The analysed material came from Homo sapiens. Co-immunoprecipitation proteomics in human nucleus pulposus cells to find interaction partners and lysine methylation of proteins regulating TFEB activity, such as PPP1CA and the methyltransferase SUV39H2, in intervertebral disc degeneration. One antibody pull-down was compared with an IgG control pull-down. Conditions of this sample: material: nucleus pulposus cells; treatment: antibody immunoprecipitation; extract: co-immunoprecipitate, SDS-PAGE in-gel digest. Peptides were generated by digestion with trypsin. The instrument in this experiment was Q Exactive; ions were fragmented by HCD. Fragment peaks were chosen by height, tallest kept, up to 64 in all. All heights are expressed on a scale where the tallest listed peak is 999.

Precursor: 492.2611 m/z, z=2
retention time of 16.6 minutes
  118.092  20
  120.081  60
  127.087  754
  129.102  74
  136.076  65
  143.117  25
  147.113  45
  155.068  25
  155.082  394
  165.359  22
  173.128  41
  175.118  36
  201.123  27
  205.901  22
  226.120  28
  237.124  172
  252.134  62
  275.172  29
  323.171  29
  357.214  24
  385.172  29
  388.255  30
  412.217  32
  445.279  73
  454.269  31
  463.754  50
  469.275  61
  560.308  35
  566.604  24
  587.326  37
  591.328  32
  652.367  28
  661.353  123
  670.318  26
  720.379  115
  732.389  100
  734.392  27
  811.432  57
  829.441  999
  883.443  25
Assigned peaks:
ion	m/z
y1 +K	147.11
y3 +GA	275.17
y4 +L	388.26
y5 +G	445.28
y6 +D	560.31
y7 +T	661.35
y8 +A	732.39
y9 +P	829.44
y10++ +P	463.75
b2 +GP	155.08
b3 +P	252.13
b4 +A	323.17
y1-H2O	129.10
y2-NH3	201.12
y9-H2O	811.43
a2	127.09
int(PATD)	385.17
Best hit: GPPATDGLGAK (99%)
Mass error: -0.7 ppm
Intensity explained: 75%
Species: Homo sapiens
Order taken from the database: G9-A10